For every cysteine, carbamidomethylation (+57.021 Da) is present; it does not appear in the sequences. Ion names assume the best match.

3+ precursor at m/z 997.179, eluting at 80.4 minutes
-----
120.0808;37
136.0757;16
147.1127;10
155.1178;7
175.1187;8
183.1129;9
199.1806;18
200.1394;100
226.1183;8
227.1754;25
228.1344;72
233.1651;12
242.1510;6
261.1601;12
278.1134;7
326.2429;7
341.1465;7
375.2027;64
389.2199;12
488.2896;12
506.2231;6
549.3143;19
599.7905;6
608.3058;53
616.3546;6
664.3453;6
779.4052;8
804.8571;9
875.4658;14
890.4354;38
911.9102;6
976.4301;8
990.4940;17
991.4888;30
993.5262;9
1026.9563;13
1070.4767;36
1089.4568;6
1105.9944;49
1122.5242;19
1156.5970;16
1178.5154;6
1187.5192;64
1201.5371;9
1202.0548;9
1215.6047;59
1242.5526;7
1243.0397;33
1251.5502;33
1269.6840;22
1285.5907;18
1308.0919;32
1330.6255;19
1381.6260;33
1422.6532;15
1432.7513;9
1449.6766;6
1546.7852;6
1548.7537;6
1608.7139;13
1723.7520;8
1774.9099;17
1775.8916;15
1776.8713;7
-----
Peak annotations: 147.1127: y1 +K | 875.4658: y8 | 990.4940: y9 +D | 1215.6047: y11 +PQ | 608.3058: y11++ | 1330.6255: y12 +D | 227.1754: b2 +LL | 326.2429: b3 +V | 993.5262: b10 | 1156.5970: b11 +Y | 1269.6840: b12 +I | 1432.7513: b13 +Y | 1546.7852: b14 +N | 1774.9099: b16 +LD | 599.7905: y11-NH3++ | 199.1806: a2 | 991.4888: prec-NH3+++ | 341.1465: internal-DPQ | 506.2231: internal-YNLD | 136.0757: immonium Y
Possible sequences: {"LLVASSDGHLYIYNLDPQDGGECVLIK": "90%"}
Modifications: only the fixed ones; Calculated mass: 2988.4903 Da; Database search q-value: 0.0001; From protein: WD repeat domain phosphoinositide-interacting protein 1 (Wipi1, Q8R3E3); Position in protein: 329-355; Neutral mass: 2988.515 Da; Order not fixed by the main ion series: A4-L10, P17-Q18, G20-I26
Apparently also in the isolation window: NIFLQYASTEVDGEHYMTPEDFVQR (3+), giving 175.1187: y1 | 228.1344: b2 | 375.2027: b3 | 488.2896: b4 | 549.3143: y4 | 664.3453: y5 | 779.4052: b6 | 890.4354: y7 | 1122.5242: y9 | 1285.5907: y10 | 1422.6532: y11 | 1608.7139: y13

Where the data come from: Origin (species): Mus musculus. The sample: material: primary myoblasts; genotype: floxed control (Tnf flox); time: 2 days differentiation; extract: cytoplasmic protein fraction. Protease used: trypsin. Instrument and fragmentation method: Orbitrap Exploris 480, HCD.